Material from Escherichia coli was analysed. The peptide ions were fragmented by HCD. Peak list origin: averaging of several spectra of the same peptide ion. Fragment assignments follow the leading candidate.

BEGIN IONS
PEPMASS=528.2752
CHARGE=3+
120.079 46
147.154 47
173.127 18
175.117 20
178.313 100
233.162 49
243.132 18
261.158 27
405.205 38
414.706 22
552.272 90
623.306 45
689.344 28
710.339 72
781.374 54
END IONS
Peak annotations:
552.272	y4
710.339	y6
781.374	y7
233.162	a2
120.079	imm. F
623.306	y5
405.205	y3
689.344	b6
261.158	b2
175.117	y1
243.132	int. IE
Best candidate: FIIEEGIASAFTER (confidence 99%)
Formula: C72H111N17O23
From protein: Succinate semialdehyde dehydrogenase [NAD(P)+] Sad (sad, P76149)
Residues: 274-287
Species: Escherichia coli